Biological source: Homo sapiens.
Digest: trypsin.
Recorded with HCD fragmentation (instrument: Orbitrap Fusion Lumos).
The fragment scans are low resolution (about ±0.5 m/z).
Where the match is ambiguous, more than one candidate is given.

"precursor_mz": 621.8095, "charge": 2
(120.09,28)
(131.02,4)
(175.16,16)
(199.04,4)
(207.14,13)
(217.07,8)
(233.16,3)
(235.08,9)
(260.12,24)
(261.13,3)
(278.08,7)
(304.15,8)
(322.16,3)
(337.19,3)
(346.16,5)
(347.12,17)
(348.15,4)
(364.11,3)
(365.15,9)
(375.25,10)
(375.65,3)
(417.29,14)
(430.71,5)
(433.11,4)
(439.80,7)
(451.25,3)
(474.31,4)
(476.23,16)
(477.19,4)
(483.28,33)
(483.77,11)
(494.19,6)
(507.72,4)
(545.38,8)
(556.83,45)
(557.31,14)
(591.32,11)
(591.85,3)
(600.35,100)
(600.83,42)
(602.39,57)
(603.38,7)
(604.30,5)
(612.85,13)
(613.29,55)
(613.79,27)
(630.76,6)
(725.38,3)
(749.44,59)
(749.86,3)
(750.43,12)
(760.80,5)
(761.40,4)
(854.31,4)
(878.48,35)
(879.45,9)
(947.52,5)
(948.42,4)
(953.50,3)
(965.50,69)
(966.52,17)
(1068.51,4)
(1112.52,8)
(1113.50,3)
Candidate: [+43.0058]-SFSEFGKLER
Confidence: fairly high, 85%
PTMs: carbamylation on the N-terminus
Elemental formula: C55H83N15O18
Theoretical neutral mass: 1241.6041 Da
Species: Homo sapiens
Measured neutral mass: 1241.604 Da
Order taken from the database: none
Assigned peaks:
- 120.09: F immonium
- 131.02: b1
- 175.16: y1
- 260.12: b2-18
- 278.08: b2
- 304.15: y2
- 337.19: a3
- 347.12: b3-18
- 365.15: b3
- 375.25: y6(2+)
- 417.29: y3
- 439.80: y7(2+)
- 474.31: y8-18(2+)
- 476.23: b4-18
- 483.28: y8(2+)
- 494.19: b4
- 545.38: y4
- 556.83: y9(2+)
- 602.39: y5
- 603.38: y5 13C
- 612.85: precursor-18(2+)
- 613.79: precursor-17(2+)
- 749.44: y6
- 878.48: y7
- 879.45: y7 13C
- 947.52: y8-18
- 965.50: y8
- 966.52: y8 13C
- 1068.51: b9
- 1112.52: y9
- 1113.50: y9 13C